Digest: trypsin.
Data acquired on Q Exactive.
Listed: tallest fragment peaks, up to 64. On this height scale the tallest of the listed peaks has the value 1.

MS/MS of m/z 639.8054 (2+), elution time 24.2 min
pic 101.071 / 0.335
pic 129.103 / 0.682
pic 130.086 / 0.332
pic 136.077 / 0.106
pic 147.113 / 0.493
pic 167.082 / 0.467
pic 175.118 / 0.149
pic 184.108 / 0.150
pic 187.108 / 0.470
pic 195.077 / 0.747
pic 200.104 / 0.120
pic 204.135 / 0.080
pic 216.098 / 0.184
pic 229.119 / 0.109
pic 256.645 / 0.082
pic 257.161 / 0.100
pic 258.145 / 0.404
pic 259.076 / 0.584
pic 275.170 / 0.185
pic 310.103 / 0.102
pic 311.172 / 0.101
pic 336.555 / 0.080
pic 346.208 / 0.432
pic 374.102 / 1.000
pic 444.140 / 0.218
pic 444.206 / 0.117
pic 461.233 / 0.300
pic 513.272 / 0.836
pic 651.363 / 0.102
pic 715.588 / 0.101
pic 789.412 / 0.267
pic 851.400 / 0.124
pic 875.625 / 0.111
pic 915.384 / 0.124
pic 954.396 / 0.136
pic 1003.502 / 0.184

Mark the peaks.
y1 +K = 147.11, y2 +Q = 275.17, y3 +A = 346.21, y4 +D = 461.23, y7 +SQI = 789.41, y9 +DV = 1003.50, y1-H2O = 129.10, y1-NH3 = 130.09, y2-H2O = 257.16, y2-NH3 = 258.15, y4-NH3 = 444.21, b2-NH3 = 259.08, b3-NH3 = 374.10, b8-H2O = 915.38, a1 = 101.07, int VS = 187.11, int AQ = 200.10, int SQ = 216.10, int ID = 229.12

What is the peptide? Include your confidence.
QM[+15.9949]DVSQIDAQK
P(correct): 0.99

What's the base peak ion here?
m/z 374.102 represents b3-NH3, namely the first 3 residues (QMD), charge 1+ after loss of ammonia.

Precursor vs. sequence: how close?
The calculated value is m/z 639.8034, and the resulting error is +3.2 ppm.

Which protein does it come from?
Flagellar assembly protein FliH (HMPREF9195_02250, A0AA87TE16, Treponema medium), residues 93 to 103.